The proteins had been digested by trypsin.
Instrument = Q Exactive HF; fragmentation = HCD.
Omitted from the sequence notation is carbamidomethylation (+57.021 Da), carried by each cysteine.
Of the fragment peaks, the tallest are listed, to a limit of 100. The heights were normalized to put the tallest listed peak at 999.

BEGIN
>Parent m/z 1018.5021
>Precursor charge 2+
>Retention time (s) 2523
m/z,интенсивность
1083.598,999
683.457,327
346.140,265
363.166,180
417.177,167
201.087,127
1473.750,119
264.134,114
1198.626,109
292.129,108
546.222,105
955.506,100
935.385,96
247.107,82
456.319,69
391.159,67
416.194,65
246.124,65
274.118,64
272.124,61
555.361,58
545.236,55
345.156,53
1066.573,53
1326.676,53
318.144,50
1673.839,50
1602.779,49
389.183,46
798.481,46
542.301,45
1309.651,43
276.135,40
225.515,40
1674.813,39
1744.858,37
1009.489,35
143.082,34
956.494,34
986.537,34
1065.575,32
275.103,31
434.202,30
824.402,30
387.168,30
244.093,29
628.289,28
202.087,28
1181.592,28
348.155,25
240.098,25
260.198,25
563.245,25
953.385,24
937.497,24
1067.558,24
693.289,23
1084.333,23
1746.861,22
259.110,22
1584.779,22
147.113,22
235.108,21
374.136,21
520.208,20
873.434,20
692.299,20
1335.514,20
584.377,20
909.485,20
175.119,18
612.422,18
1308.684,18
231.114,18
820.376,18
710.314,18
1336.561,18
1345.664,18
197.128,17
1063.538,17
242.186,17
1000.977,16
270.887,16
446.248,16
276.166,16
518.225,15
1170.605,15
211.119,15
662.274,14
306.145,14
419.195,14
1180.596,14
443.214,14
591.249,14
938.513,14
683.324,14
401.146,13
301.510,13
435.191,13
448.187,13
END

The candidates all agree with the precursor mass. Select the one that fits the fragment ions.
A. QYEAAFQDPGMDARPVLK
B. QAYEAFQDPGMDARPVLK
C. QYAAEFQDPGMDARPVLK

Option C. b and y ions matched in the spectrum: 17 for A, 17 for B and 21 for C.

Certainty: high, 99%
Peak assignments: 1083.598 (y10) | 683.457 (y6) | 346.140 (b3-17) | 363.166 (b3) | 417.177 (b4-17) | 201.087 (internal AE) | 1473.750 (y13) | 264.134 (a2) | 1198.626 (y11) | 292.129 (b2) | 546.222 (b5-17) | 935.385 (b8-18) | 456.319 (y4) | 391.159 (internal FQD) | 416.194 (b4-18) | 274.118 (b2-18) | 272.124 (internal AAE) | 545.236 (b5-18) | 345.156 (b3-18) | 1066.573 (y10-17) | 1326.676 (y12) | 1673.839 (y15) | 1602.779 (y14) | 798.481 (y7) | 542.301 (y10(2+)) | 1309.651 (y12-17) | 276.135 (internal FQ) | 1744.858 (y16) | 1009.489 (precursor-18(2+)) | 143.082 (internal AA) | 986.537 (y9) | 1065.575 (y10-18) | 275.103 (b2-17) | 434.202 (b4) | 244.093 (internal QD) | 628.289 (internal PGMDAR) | 1181.592 (y11-17) | 348.155 (internal AEF) | 260.198 (y2) | 563.245 (b5) | 953.385 (b8) | 693.289 (b6-17) | 1584.779 (y14-18) | 147.113 (y1) | 235.108 (internal YA) | 692.299 (b6-18) | 1335.514 (b12-18) | 612.422 (y5) | 1308.684 (y12-18) | 710.314 (b6) | 197.128 (internal PV) | 242.186 (y2-18) | 306.145 (internal YAA) | 419.195 (internal AAEF) | 1180.596 (y11-18) | 401.146 (internal DPGM)